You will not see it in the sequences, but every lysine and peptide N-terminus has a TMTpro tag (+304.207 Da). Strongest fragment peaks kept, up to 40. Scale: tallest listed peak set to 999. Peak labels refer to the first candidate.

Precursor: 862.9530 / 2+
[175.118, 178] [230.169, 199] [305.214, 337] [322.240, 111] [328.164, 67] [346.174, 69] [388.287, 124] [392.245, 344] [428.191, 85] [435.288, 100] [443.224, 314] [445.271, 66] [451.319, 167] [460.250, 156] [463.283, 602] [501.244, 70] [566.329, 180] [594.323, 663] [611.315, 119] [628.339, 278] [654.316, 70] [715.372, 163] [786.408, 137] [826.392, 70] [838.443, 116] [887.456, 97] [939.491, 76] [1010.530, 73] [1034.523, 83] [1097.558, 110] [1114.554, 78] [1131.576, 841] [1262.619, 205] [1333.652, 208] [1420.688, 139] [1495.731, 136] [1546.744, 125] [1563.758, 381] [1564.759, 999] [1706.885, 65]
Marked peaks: 175.12: y1, 460.25: y4, 628.34: y6, 715.37: y7, 786.41: y8, 887.46: y9, 1034.52: y10, 1131.58: y11, 1262.62: y12, 1333.65: y13, 392.25: b1, 463.28: b2, 594.32: b3, 838.44: b5, 939.49: b6, 1010.53: b7, 1097.56: b8, 346.17: y3-NH3, 443.22: y4-NH3, 611.32: y6-NH3, 1114.55: y11-NH3, 445.27: b2-H2O, 435.29: a2, 566.33: a3, 305.21: whole tag
Interpretation: SAMPFTASPAPSTR
Match probability: 0.99
Elemental formula: C69[13C]7H122N18[15N]2O23S | Mass error: +1.5 ppm | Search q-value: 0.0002 | Taxon: Mus musculus | Observed mass: 1723.891 Da | Stretches of unproven order: P9-A10, P11-T13

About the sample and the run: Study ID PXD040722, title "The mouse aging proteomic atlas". The analysed material came from Mus musculus. The sample: strain: C57BL/6J; genotype: wild type; mixed in run: ages 6, 15, 24 and 30 months. The proteins had been digested by trypsin. Instrument | Orbitrap Fusion Lumos.